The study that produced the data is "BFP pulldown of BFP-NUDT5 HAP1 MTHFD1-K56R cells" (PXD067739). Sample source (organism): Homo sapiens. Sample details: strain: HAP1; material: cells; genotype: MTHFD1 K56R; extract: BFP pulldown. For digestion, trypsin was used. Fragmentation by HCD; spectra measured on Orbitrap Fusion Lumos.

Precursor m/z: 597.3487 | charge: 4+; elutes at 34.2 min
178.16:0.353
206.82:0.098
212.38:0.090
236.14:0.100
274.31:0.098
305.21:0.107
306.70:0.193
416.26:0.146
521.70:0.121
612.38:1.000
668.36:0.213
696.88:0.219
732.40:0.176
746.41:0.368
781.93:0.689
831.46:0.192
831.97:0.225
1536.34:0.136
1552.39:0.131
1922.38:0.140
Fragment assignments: y3 (416.26), y5 (612.38), y5++ (306.70), b9++ (668.36), b10++ (696.88), b11++ (746.41), b12++ (781.93), b13++ (831.46), whole tag (305.21)
Proposed sequence: TTRK[TMTpro]EQTADGVAVIPVLQR (prob. 0.90)
Chemical formula: C97[13C]7H181N29[15N]2O32
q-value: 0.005
Source protein: ADP-sugar pyrophosphatase (NUDT5, Q9UKK9)
Taxon: Homo sapiens
Observed mass: 2385.366 Da
Order not shown by the fragments: T1-D9, P15-V16, L17-R19